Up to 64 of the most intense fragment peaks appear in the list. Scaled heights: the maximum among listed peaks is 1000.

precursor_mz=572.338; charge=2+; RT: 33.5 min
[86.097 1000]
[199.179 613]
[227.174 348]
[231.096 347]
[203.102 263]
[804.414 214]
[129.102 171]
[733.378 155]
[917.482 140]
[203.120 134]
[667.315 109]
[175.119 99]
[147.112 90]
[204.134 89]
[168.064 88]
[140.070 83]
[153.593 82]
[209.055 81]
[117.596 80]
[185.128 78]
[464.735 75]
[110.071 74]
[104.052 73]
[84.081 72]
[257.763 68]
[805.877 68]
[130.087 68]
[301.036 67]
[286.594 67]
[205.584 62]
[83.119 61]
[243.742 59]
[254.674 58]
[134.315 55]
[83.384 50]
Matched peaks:
ion	m/z
y(1) +K	147.11
y(2) +G	204.13
y(8)	733.38
y(9) +A	804.41
b(2) +LI	227.17
y(1)-H2O	129.10
y(1)-NH3	130.09
a(2)	199.18
IA internal	185.13
Imm-K-NH3	84.08
Imm-L/I	86.10
Call: LIIAGTQSGVGK
Match confidence: very likely
Modified residues: none
Source protein: Cobyrinate a,c-diamide synthase (cbiA, A0A0K2GBA6)
Location: 6-17
Order not fixed by the main ion series: G5-V10

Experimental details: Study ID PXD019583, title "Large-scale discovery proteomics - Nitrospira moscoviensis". The sample comes from Nitrospira moscoviensis. Recorded for this sample: run type: fraction series; strain: M-1; genome: NZ_CP011801.1; material: cells; medium: NOB mineral salts medium with nitrite; setting: membrane bioreactor, steady state; extract: soluble protein fraction, high pH reversed-phase fractionated; fraction: high pH fraction 8. Enzyme: trypsin. MS/MS acquired on Q Exactive.